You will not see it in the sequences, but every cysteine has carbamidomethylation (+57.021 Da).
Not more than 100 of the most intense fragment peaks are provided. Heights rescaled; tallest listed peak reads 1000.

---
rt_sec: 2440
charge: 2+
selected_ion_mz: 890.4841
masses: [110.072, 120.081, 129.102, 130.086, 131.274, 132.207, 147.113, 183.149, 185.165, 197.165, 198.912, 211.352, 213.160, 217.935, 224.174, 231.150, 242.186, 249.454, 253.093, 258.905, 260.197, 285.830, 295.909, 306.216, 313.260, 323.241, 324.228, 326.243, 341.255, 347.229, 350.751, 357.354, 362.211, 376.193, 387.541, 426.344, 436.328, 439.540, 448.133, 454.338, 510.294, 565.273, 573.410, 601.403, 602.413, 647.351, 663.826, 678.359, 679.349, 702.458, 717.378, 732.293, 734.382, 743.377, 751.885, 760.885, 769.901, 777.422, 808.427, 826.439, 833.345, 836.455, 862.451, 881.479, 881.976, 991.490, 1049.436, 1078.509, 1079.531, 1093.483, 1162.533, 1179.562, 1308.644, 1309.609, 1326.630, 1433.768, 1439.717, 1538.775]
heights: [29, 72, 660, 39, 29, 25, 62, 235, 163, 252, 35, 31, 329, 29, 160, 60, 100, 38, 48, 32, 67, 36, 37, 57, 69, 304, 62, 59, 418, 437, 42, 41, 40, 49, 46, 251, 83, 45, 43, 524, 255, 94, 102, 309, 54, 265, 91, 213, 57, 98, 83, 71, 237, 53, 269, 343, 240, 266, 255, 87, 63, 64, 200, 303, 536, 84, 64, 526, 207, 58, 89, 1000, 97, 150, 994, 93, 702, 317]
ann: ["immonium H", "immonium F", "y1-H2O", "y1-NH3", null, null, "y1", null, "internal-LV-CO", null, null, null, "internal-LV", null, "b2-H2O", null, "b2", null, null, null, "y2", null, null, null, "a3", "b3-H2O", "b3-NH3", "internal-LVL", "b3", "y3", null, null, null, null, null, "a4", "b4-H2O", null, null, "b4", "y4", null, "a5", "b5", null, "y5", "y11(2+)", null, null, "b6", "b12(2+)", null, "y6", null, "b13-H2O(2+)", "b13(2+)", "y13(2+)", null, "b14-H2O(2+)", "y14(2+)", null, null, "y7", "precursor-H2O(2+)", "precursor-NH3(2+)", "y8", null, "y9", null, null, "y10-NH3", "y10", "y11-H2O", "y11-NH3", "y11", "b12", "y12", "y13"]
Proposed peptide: KLVLFTSEQSHYSIK (firm, 99%)
Modified residues: none
Elemental formula: C82H130N20O24
Calculated mass: 1778.9567 Da
Matched intensity: 82%
Taxon: Homo sapiens
Precursor neutral mass: 1778.954 Da
Order not fixed by the main ion series: none

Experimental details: Biological source: Homo sapiens. The peptide ions were fragmented by HCD.